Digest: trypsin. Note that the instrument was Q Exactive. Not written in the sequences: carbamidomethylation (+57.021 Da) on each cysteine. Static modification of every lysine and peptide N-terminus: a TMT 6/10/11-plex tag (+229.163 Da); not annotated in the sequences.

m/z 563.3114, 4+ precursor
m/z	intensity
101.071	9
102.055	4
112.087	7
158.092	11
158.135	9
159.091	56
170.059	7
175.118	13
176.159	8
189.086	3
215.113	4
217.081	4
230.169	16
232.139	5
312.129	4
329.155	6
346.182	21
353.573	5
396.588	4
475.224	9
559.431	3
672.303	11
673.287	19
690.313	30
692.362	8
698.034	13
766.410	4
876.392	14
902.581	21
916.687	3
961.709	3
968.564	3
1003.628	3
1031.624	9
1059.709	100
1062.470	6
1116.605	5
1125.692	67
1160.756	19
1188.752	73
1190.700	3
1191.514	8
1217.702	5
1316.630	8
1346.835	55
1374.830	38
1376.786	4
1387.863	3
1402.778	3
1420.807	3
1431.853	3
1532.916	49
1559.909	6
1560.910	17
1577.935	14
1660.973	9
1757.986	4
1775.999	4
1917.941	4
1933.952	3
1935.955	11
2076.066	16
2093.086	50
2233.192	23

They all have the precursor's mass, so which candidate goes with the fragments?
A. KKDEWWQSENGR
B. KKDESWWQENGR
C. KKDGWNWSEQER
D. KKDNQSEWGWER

Answer: A (KKDEWWQSENGR). Matched ions (b and y): 13 for A, 9 for B, 3 for C and 3 for D.

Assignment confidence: 0.99
Peaks accounted for: 101.071: immonium Q, 102.055: immonium E, 112.087: immonium R-NH3, 158.092: y1-NH3, 159.091: immonium W, 175.118: y1, 189.086: internal SE-CO, 215.113: y2-NH3, 217.081: internal SE, 230.169: tag ion, 232.139: y2, 329.155: y3-NH3, 346.182: y3, 475.224: y4, 559.431: a1, 672.303: y6-H2O, 673.287: y6-NH3, 690.313: y6, 876.392: y7, 916.687: a2, 1059.709: b3, 1062.470: y8, 1160.756: a4, 1188.752: b4, 1191.514: y9, 1346.835: a5, 1374.830: b5, 1532.916: a6, 1560.910: b6, 1757.986: b8-H2O, 1775.999: b8